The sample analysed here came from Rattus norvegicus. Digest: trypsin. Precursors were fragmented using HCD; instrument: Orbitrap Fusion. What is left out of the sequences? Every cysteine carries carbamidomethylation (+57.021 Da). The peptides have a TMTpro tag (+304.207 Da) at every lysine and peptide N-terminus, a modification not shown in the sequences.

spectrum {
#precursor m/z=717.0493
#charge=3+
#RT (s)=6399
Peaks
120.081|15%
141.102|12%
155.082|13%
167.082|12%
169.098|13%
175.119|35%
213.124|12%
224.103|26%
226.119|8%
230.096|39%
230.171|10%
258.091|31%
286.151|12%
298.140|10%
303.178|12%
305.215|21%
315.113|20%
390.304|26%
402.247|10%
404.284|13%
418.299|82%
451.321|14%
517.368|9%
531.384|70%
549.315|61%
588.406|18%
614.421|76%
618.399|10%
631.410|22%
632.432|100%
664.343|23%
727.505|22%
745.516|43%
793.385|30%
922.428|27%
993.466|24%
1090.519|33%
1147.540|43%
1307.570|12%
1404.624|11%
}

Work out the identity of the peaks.
y1 +R	175.12
y2 +Q	303.18
y3 +V	402.25
y4 +F	549.32
y5 +D	664.34
y6 +E	793.39
y7 +E	922.43
y8 +A	993.47
y9 +P	1090.52
y10 +G	1147.54
y11 +C	1307.57
y12 +P	1404.62
b1 +L	418.30
b2 +L	531.38
b3 +T	632.43
b4 +L	745.52
y2-NH3	286.15
b3-H2O	614.42
b4-H2O	727.51
a1	390.30
int. PA-CO	141.10
int. GP	155.08
int. PA	169.10
int. GPA	226.12
int. PC-CO	230.10
int. PC	258.09
int. PAE	298.14
int. PCG	315.11
imm(F)	120.08
whole tag	305.22

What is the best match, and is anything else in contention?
{"LLTLPCGPAEEDFVQR": 0.99}

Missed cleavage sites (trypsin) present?
Zero.

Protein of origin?
Small ribosomal subunit protein uS9m (Mrps9, A6INQ7), residues 222 to 237.

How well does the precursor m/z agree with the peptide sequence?
The computed m/z is 717.0476; the error is therefore +2.4 ppm.